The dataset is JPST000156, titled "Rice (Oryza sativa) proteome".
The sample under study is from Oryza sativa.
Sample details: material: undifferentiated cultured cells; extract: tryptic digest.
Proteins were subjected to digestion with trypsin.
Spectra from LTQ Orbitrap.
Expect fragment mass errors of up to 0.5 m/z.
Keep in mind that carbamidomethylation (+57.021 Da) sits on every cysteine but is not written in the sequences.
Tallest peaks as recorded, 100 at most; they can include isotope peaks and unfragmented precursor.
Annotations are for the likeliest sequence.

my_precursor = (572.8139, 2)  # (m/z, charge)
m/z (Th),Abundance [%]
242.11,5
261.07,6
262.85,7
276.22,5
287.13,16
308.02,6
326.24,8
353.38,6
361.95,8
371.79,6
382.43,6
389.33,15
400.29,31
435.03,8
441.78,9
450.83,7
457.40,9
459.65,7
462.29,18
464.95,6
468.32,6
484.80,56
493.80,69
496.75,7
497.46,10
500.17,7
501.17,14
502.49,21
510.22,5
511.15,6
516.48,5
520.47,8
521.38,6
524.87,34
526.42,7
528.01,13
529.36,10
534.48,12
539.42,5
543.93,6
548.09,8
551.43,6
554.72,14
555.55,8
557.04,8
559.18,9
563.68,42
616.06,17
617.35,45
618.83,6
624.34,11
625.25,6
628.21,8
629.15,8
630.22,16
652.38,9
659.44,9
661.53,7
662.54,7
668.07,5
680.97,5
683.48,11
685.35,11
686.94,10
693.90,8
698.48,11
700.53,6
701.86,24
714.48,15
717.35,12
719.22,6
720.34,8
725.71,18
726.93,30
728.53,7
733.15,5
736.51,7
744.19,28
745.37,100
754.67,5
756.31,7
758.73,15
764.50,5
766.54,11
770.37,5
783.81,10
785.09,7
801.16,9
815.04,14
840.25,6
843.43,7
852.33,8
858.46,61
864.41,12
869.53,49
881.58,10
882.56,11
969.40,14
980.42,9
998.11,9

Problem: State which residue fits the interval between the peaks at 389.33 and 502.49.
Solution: The interval measures 113.16 and matches leucine or isoleucine (L/I), residue mass 113.08.

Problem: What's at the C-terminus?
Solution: K, lysine.

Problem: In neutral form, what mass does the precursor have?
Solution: That works out to 1143.613 Da: (m/z − 1.00728) × 2.

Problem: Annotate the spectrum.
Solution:
276.22 y2
389.33 y3
502.49 y4
617.35 y5
745.37 y6
858.46 y7
493.80 y8^2+
529.36 y9^2+
287.13 b3
400.29 b4
756.31 b7
869.53 b8
510.22 b5-18
563.68 precursor-18^2+

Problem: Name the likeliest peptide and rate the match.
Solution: SAQLQDLLEK (prob. 99%)

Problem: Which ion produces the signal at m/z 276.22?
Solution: m/z 276.22 is labelled y2, which refers to the last 2 residues (EK), charge 1+.

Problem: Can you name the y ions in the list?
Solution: y2, y3, y4, y5, y6, y7, y8 and y9.

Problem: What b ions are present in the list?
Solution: b3, b4, b7 and b8.